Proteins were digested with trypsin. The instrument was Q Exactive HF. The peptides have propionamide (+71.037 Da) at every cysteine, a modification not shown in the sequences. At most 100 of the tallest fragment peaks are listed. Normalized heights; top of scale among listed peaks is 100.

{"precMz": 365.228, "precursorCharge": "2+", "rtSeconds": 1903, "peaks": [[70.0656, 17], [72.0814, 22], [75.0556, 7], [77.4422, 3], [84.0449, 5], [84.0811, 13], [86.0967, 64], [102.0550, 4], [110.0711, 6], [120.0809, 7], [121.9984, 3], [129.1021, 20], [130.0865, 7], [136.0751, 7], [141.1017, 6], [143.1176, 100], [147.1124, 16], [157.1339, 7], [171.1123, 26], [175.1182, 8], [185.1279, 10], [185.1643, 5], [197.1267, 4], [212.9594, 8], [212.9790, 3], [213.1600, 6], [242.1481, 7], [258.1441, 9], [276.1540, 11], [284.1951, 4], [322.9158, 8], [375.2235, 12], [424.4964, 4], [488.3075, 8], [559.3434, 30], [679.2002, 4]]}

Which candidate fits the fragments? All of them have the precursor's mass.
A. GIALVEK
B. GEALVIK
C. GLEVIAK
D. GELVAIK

A, i.e. GIALVEK. Compare the matched b and y ions: 7 for A, 1 for B, 3 for C and 1 for D.

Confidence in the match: 0.98
Fragment assignments: Imm-V 72.0814, Imm-E-18 84.0449, Imm-K-17 84.0811, Imm-L/I 86.0967, Imm-E 102.0550, y1-18 129.1021, y1-17 130.0865, a2 143.1176, y1 147.1124, internal IA-28 157.1339, b2 171.1123, internal IA 185.1279, internal LV-28 185.1643, internal LV 213.1600, b3 242.1481, y2-18 258.1441, y2 276.1540, internal ALV 284.1951, y3 375.2235, y4 488.3075, y5 559.3434